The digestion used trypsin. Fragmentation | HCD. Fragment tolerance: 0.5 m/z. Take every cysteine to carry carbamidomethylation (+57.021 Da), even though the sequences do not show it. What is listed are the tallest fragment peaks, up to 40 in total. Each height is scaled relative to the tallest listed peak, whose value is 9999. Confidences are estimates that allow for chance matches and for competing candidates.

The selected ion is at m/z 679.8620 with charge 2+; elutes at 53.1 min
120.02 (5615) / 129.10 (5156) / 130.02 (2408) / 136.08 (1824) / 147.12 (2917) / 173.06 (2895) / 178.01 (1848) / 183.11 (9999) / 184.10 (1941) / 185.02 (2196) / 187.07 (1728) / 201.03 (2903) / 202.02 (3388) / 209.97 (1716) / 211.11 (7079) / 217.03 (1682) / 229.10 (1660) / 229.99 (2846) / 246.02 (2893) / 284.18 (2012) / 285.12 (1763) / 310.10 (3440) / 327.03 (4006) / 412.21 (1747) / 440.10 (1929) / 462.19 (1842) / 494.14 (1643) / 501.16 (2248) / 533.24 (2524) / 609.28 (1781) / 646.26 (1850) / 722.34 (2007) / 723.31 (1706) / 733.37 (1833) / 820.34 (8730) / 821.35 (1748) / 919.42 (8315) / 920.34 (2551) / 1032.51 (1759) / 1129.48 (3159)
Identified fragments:
129.10 → y1-H2O
147.12 → y1
202.02 → a2
229.10 → y2-NH3
229.99 → b2
246.02 → y2
310.10 → b3-NH3
327.03 → b3
412.21 → a4
440.10 → b4
462.19 → y4
533.24 → y5
609.28 → b6-NH3
646.26 → y6
733.37 → y7
820.34 → y8
821.35 → y8 M+1
919.42 → y9
920.34 → y9 M+1
1032.51 → y10
1129.48 → y11
Best candidate: NDPIVSSLATDVK
Conf.: confident, 99%
Molecular formula: C58H99N15O22; Precursor error: +0.4 ppm; Share of listed intensity explained: 54%; Bonds covered: 10 of 12; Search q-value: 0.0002; Observed mass: 1357.709 Da